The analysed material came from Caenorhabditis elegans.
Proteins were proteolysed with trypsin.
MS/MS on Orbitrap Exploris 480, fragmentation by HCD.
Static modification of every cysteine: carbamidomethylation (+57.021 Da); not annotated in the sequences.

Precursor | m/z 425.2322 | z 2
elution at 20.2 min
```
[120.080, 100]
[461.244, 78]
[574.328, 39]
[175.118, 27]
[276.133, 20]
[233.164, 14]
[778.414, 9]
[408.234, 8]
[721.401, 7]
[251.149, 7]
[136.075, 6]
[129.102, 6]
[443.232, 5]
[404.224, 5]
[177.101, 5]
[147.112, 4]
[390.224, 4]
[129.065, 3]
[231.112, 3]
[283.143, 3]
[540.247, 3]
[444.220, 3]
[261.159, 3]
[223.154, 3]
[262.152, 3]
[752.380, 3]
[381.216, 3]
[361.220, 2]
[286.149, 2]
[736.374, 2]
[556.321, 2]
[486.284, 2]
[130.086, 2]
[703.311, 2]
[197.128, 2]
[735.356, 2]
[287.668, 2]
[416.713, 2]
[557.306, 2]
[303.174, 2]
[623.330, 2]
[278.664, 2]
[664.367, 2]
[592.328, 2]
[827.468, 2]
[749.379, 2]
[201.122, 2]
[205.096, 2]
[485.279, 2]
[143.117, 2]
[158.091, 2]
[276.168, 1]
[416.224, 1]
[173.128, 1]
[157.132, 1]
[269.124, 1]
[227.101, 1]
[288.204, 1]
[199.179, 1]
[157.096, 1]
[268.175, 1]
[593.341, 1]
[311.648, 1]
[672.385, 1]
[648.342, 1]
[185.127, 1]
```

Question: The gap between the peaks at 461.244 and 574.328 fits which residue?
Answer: The difference is 113.084, which corresponds to leucine or isoleucine (L/I), residue mass 113.084.

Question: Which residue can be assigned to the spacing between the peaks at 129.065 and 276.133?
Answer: Delta = 147.068; match: phenylalanine (F) (residue mass 147.068).

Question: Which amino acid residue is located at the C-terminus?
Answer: Arginine, symbol R.

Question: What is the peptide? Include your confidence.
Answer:
- AGFIGTQR - 99%

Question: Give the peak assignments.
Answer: immonium F (120.080); b2 (129.065); y1-NH3 (158.091); y1 (175.118); internal-GF-CO (177.101); internal-GF (205.096); internal-FI-CO (233.164); internal-FI (261.159); b3 (276.133); y5-H2O 2+ (278.664); y2-NH3 (286.149); y5 2+ (287.668); y2 (303.174); y3 (404.224); precursor-H2O 2+ (416.224); precursor-NH3 2+ (416.713); y4-H2O (443.232); y4-NH3 (444.220); y4 (461.244); y5-H2O (556.321); y5-NH3 (557.306); y5 (574.328); y6 (721.401); y7 (778.414)

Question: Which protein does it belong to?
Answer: Glucosidase II subunit alpha (aagr-3, Q20239), residues 577 to 584.